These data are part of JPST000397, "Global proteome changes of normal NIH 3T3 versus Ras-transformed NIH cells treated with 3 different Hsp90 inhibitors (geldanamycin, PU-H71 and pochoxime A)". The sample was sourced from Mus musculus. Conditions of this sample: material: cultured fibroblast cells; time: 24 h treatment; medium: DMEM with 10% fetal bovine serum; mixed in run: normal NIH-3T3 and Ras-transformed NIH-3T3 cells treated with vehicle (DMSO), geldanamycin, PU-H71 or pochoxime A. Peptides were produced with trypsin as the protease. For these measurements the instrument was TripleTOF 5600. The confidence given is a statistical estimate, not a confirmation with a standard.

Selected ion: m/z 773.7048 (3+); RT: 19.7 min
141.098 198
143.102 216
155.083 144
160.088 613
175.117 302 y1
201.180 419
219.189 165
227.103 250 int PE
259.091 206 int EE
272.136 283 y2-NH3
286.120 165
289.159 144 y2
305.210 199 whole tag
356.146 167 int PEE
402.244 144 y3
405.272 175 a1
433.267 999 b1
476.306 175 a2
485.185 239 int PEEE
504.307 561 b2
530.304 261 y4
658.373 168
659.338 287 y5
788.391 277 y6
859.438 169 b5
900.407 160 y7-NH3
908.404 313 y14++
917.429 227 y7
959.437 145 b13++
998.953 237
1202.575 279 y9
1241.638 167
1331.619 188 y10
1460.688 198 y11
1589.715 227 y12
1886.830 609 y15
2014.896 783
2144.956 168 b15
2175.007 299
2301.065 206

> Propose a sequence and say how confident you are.
(itraq8)-QAPEEEEEREEEQLNR (0.99)

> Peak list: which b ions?
b1, b2, b5, b13 and b15.